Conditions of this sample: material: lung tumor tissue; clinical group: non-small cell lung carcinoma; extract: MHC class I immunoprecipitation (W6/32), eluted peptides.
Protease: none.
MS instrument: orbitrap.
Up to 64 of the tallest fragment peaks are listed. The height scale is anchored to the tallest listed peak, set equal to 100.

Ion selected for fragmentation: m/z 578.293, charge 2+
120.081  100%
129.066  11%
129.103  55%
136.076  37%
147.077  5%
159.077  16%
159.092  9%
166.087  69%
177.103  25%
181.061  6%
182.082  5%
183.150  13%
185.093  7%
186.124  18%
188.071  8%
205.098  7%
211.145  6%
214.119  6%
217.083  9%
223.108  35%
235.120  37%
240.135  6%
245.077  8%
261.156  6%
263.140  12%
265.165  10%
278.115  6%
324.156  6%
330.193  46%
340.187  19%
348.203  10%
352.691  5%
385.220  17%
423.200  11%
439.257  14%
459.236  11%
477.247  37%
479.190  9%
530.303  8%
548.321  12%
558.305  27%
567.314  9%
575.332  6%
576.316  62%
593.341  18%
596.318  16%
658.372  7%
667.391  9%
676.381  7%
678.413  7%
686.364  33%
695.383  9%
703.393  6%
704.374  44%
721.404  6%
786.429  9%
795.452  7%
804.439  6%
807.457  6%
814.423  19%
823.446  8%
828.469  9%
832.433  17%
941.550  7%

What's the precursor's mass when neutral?
1154.571 Da. Working: subtract the proton mass 1.00728 from the m/z, then multiply by 2.

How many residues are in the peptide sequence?
10 residues in total.

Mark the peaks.
166.087	y1
223.108	y2
324.156	y3
235.120	b2
348.203	b3
477.247	b4
576.316	b5
704.374	b6
352.691	b6^2+
832.433	b7
205.098	y2-18
330.193	b3-18
459.236	b4-18
558.305	b5-18
686.364	b6-18
814.423	b7-18
548.321	a5
676.381	a6
804.439	a7
159.077	internal TG
183.150	internal PI-28
211.145	internal PI
340.187	internal PIE
439.257	internal PIEV
567.314	internal PIEVQ
120.081	immonium F

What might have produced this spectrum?
HPIEVQQTGF [high]

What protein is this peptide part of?
Desmoglein-3 (DSG3, P32926), residues 886 to 895.

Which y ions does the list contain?
y1, y2 and y3.